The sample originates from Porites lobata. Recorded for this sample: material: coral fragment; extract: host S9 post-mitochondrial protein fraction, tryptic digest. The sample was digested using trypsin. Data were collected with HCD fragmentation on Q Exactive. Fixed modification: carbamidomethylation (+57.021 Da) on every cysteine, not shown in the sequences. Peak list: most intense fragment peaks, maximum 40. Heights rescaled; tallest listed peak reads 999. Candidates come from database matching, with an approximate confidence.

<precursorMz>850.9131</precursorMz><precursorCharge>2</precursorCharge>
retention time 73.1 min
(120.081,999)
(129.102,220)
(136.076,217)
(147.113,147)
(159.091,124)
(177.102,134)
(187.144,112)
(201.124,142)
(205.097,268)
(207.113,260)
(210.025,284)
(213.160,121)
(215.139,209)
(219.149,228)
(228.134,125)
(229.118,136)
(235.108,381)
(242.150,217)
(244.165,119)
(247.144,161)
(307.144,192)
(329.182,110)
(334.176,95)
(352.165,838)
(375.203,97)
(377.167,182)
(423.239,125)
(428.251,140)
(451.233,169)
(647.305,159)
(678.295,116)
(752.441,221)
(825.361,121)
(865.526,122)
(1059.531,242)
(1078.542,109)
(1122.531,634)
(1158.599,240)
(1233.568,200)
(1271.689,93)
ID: GFFVQPTVFSDVKDD (confident)
Mods: none; Formula: C79H113N17O25; Intensity explained: 62%; Bonds covered: 7 of 14; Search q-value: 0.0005; From protein: Aldehyde dehydrogenase domain-containing protein (PLOB_00021531, A0ABN8NKE3); Measured neutral mass: 1699.812 Da; Peptide ends: one end was not made by the enzyme; Residues the ladder does not order: G1-F2, P6-V8, S10-V12, K13-D15
Assigned peaks: imm. F = 120.081 | a2 = 177.102 | internal TV = 201.124 | b2 = 205.097 | internal FS-CO = 207.113 | internal FV-CO = 219.149 | internal VQ = 228.134 | internal FS = 235.108 | internal FV = 247.144 | internal VFS = 334.176 | b3 = 352.165 | internal FVQ = 375.203 | y3 = 377.167 | a4 = 423.239 | b4 = 451.233 | internal PTVFSD = 647.305 | y6 = 678.295 | y7 = 825.361 | y10 = 1122.531 | y11-NH3 = 1233.568